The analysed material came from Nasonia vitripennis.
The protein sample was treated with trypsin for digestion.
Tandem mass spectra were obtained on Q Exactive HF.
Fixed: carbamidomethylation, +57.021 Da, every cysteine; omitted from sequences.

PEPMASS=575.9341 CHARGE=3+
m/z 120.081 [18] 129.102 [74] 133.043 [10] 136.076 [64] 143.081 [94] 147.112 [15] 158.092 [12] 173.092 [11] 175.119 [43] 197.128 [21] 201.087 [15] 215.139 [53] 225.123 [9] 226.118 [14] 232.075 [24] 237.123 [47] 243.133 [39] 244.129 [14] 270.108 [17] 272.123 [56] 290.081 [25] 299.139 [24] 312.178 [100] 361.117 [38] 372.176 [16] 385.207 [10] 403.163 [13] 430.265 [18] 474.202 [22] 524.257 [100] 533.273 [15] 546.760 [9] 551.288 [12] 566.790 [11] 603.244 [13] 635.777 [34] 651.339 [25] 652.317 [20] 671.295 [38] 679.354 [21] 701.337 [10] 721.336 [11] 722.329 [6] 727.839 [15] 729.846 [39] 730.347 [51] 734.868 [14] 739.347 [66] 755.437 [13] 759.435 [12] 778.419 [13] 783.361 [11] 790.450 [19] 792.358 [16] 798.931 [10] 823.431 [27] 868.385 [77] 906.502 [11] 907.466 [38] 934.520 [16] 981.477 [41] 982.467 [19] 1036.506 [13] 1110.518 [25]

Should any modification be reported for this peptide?
None to report.

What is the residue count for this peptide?
15 residues.

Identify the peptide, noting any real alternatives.
AAEIACEIESQPDHR (confidence 99%)

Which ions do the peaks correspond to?
175.119 -> y1, 312.178 -> y2, 524.257 -> y4, 652.317 -> y5, 739.347 -> y6, 868.385 -> y7, 981.477 -> y8, 1110.518 -> y9, 635.777 -> y10^2, 671.295 -> y11^2, 727.839 -> y12^2, 792.358 -> y13^2, 143.081 -> b2, 272.123 -> b3, 385.207 -> b4, 158.092 -> y1-17, 721.336 -> y6-18, 546.760 -> y9-18^2, 783.361 -> y13-18^2, 244.129 -> a3, 173.092 -> AE-28 internal, 201.087 -> AE internal, 215.139 -> EI-28 internal, 225.123 -> EI-18 internal, 226.118 -> QP internal, 232.075 -> AC internal, 243.133 -> EI internal, 290.081 -> CE internal, 361.117 -> ACE internal, 372.176 -> EIE internal, 403.163 -> CEI internal, 474.202 -> EIAC internal, 133.043 -> C(cam) immonium